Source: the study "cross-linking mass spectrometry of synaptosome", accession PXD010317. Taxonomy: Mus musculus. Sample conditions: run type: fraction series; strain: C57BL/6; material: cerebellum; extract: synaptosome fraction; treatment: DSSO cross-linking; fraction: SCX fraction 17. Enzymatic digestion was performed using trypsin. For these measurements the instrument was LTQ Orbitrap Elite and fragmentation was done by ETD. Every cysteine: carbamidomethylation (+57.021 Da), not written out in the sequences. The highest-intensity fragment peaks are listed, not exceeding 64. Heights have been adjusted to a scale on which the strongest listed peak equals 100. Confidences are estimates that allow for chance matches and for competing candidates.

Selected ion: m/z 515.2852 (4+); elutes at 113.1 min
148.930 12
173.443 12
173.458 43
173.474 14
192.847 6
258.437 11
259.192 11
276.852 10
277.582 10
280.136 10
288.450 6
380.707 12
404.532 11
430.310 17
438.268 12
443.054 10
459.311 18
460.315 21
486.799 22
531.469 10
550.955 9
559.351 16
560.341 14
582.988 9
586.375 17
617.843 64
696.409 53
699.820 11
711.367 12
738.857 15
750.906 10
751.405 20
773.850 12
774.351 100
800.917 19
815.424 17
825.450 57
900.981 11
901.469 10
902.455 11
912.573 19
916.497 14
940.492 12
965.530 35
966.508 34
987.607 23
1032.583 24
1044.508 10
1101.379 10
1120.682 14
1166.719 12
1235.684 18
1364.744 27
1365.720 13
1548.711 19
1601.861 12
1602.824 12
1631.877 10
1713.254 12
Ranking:
- LLSVEHEDFLTVAESLKK [90%]
Chemical formula: C93H152N22O30
Calculated mass: 2057.1045 Da
Precursor error: +3.5 ppm
Bond coverage: 8 of 17
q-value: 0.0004
From protein: RCC1 and BTB domain-containing protein 1 (Rcbtb1, Q6NXM2)
Species: Mus musculus
Observed mass: 2057.112 Da
Order not shown by the fragments: L1-V4, L10-E14, S15-L16
Fragment ions: 259.192 = z2, 459.311 = z4, 486.799 = z9²⁺, 560.341 = z10²⁺, 617.843 = z11²⁺, 750.906 = z13²⁺, 815.424 = z14²⁺, 430.310 = c4, 559.351 = c5, 696.409 = c6, 825.450 = c7, 940.492 = c8, 800.917 = c14²⁺, 900.981 = c16²⁺, 460.315 = z4+H, 1364.744 = z12+H